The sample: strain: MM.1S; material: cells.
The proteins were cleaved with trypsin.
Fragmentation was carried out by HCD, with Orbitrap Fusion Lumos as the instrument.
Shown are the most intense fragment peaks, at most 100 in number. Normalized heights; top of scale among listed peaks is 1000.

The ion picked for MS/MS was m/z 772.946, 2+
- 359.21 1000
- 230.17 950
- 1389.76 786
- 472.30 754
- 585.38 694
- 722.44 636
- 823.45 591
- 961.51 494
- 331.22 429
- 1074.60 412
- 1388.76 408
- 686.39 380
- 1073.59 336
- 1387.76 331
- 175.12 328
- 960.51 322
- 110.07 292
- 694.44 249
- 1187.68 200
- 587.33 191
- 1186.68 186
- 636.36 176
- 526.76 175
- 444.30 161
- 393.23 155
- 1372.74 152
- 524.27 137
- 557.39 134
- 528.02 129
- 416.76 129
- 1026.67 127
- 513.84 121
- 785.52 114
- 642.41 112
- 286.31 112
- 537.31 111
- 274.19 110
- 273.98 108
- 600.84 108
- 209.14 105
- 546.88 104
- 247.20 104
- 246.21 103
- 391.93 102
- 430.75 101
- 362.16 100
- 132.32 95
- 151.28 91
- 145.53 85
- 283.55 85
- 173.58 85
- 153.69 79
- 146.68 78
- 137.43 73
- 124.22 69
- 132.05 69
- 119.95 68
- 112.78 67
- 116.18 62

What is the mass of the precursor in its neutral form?
Using (m/z − 1.00728) × 2, the mass is 1543.877 Da.

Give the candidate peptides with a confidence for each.
[TMT6plex]-EILHHVNQAVR
Assignment confidence: near certain
Alternative assignments: none in contention

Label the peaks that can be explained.
b1 = 359.21, cleaved tag = 230.17, b2 = 472.30, b3 = 585.38, b4 = 722.44, y7 = 823.45, a1 = 331.22, y9 iso1 = 1074.60, y6 = 686.39, y9 = 1073.59, y1 = 175.12, y8 = 960.51, imm. H = 110.07, a4 = 694.44, y10 iso1 = 1187.68, y5 = 587.33, y10 = 1186.68, b9 2+ = 636.36, a2 = 444.30, a3 = 557.39, y2 = 274.19, b8 2+ = 600.84

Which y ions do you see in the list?
y1, y2, y5, y6, y7, y8, y9 and y10.

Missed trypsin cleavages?
None were missed.

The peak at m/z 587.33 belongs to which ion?
Peak m/z 587.33 -> y5: the last 5 residues (NQAVR), charge 1+.